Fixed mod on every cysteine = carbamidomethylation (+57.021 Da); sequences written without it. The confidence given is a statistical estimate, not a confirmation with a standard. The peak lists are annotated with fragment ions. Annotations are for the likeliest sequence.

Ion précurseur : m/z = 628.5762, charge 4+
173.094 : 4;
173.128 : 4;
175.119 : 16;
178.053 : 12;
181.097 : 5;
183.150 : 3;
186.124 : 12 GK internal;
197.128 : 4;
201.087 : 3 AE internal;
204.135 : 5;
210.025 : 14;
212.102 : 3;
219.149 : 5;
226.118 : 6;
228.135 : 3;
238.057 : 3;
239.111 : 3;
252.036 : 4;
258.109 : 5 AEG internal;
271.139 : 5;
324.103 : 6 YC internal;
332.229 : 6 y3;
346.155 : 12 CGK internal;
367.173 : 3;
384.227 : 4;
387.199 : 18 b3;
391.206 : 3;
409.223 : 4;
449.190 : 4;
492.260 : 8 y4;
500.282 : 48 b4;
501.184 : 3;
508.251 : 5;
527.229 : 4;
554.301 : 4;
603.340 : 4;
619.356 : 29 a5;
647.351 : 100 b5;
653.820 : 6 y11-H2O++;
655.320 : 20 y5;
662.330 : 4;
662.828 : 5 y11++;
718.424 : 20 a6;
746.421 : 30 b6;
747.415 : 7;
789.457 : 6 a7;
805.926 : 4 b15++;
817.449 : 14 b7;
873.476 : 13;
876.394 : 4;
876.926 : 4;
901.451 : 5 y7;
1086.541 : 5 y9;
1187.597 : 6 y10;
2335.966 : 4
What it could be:
* RTELFVAAEGIHTGQFVYCGKK	98%
Mods: only the fixed ones | Elemental formula: C113H175N31O32S | Precursor mass error: +0.7 ppm | Share of listed intensity explained: 68% | Measured neutral mass: 2510.276 Da | Order not fixed by the main ion series: R1-E3, A8-I11, G14-Q15, F16-V17, G20-K22

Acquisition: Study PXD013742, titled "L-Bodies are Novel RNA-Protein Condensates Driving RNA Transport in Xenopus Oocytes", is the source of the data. Source organism: Xenopus laevis. Recorded for this sample: material: oocyte lysate, cross-linked, size-exclusion void-volume fractions; time: stage II oocyte; treatment: control IgG immunoprecipitation. Digestion: trypsin. MS used: Q Exactive.